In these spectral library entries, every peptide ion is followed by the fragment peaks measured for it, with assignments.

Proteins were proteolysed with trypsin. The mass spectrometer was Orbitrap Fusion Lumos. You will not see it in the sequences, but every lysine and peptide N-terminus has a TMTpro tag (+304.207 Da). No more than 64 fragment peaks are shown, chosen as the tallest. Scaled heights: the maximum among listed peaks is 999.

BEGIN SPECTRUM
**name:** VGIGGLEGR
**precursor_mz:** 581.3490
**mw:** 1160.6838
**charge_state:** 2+
> 175.1188 100 <y1+>
> 215.1137 59 <y2-NH3+>
> 226.8172 199
> 226.8327 38
> 228.1337 24 <int GIG>
> 230.1701 89
> 232.1402 411 <y2+>
> 233.1799 40
> 263.0692 41
> 305.2147 127 <tag ion>
> 316.2083 39
> 326.1458 54
> 327.6735 31
> 334.1065 55
> 344.1558 27 <y3-NH3+>
> 361.1824 33 <y3+>
> 369.1930 57
> 376.2873 112 <a1+>
> 388.2879 24
> 401.1917 240
> 404.2825 194 <b1+>
> 411.7374 65
> 440.2835 56
> 451.3198 255
> 461.3035 115 <b2+>
> 468.2769 165
> 522.3572 144
> 531.2882 44 <y5+>
> 539.3140 146
> 571.2799 45 <y6-NH3+>
> 572.3433 48 <prec-H2O++>
> 574.3871 113 <b3+>
> 588.3085 103 <y6+>
> 609.3881 255
> 631.4130 57 <b4+>
> 653.3361 25
> 654.3414 618
> 665.4041 28
> 688.4310 251 <b5+>
> 692.4258 141
> 701.3913 42 <y7+>
> 737.3782 111
> 741.3876 67 <y8-NH3+>
> 756.4227 77
> 758.4139 289 <y8+>
> 763.4588 44
> 773.5184 57 <a6+>
> 801.3766 455
> 801.5134 127 <b6+>
> 822.4688 24
> 850.4661 48
> 857.4856 77
> 929.5168 67
> 930.5554 151 <b7+>
> 932.5273 102
> 983.5306 123
> 986.5367 113
> 987.5427 122
> 1000.5543 999
> 1002.5549 722
> 1003.5629 937
> 1006.5677 811
> 1029.5492 93
> 1031.5541 115
END SPECTRUM
Reliability: 99%

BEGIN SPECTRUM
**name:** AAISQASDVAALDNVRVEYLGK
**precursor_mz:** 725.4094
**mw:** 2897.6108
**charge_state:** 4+
> 136.0754 61 <immonium Y>
> 187.1069 38
> 198.0865 35 <int SQ-H2O>
> 216.0972 142 <int SQ>
> 226.8173 250
> 226.8328 40
> 256.0923 55 <int ASD-H2O>
> 274.1029 39 <int ASD>
> 280.6890 152
> 315.1996 231
> 323.7134 73
> 324.2048 174
> 332.7180 45
> 376.2499 126 <b1+>
> 379.2289 291
> 388.2339 186
> 414.7477 40
> 423.7525 520
> 447.2872 698 <b2+>
> 451.3185 94 <y1+>
> 458.2633 47
> 467.2668 79
> 471.1804 44
> 489.1937 44
> 508.3400 562 <y2+>
> 515.7750 94
> 524.7816 78
> 532.3766 48 <a3+>
> 560.3708 999 <b3+>
> 574.3161 101
> 584.8516 50 <y7++>
> 609.8334 58
> 621.4226 105 <y3+>
> 629.3920 206 <b4-H2O+>
> 634.3857 41 <y8++>
> 647.4019 276 <b4+>
> 691.4070 200 <y9++>
> 748.9210 286 <y10++>
> 757.4534 68 <b5-H2O+>
> 775.4603 245 <b5+>
> 784.4885 85 <y4+>
> 805.4628 378 <y11++>
> 840.9807 585 <y12++>
> 846.4990 130 <b6+>
> 876.4995 777 <y13++>
> 926.0342 166 <y14++>
> 968.5150 56
> 983.5472 117 <y15++>
> 1027.0625 158 <y16++>
> 1048.5571 277 <b8+>
> 1058.0708 98 <b18++>
> 1058.5675 140 <b18++ 13C>
> 1062.5803 58 <y17++>
> 1063.0775 84 <y17++ 13C>
> 1139.6012 50 <b19++>
> 1449.7848 38
> 1451.7937 52
> 1520.8259 41
> 1521.8279 50
> 1522.8286 61
> 1591.8556 62
> 1593.8579 85
> 1596.8719 44
> 2980.8708 84
END SPECTRUM
Reliability: 99%